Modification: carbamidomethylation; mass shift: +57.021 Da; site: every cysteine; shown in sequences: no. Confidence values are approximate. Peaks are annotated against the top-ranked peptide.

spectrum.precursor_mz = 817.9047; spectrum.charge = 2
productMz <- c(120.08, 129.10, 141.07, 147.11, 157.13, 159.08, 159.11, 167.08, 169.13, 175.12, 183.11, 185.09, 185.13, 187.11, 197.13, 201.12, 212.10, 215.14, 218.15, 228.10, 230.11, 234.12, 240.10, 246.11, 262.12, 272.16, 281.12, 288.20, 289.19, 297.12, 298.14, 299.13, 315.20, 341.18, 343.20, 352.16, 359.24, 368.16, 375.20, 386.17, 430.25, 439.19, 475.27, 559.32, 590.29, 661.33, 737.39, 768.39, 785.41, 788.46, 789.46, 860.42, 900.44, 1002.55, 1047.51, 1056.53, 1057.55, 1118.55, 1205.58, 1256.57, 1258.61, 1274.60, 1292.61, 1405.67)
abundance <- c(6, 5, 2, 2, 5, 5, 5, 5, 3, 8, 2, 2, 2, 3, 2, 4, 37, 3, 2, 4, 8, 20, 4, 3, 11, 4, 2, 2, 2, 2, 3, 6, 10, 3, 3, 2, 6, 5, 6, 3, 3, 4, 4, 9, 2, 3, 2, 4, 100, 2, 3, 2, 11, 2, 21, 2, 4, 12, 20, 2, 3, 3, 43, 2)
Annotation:
mz,ion
175.12,y1+ +R
288.20,y2+ +L
359.24,y3+ +A
559.32,y5+ +AE
785.41,y7+ +PE
900.44,y8+ +D
1047.51,y9+ +F
1118.55,y10+ +A
1205.58,y11+ +S
1292.61,y12+ +S
159.08,b2+ +AS
230.11,b3+ +A
343.20,b4+ +I
768.39,y7-NH3+
1274.60,y12-H2O+
141.07,b2-H2O+
212.10,b3-H2O+
315.20,a4+
157.13,int AI-CO
183.11,int IS-H2O
185.13,int AI
201.12,int IS
228.10,int SSA-H2O
246.11,int SSA
272.16,int SAI
298.14,int PEA
120.08,F immonium
Match: ASAISSAFDPEAEALR
Confidence: 0.99
Modifications: none | Chemical formula: C70H111N19O26 | Calculated mass: 1633.7948 Da | Intensity explained: 71% | Order not shown by the fragments: A1-S2, P10-E11, A12-E13

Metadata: Sample organism: Homo sapiens. Conditions of this sample: clinical group: histologically normal; time: adult; material: prostate; extract: basic reversed-phase peptide fractionation; method: basic reversed-phase fractionation, LTQ Orbitrap Elite; fraction: 03. For digestion, trypsin was used. Method used for fragmentation: HCD.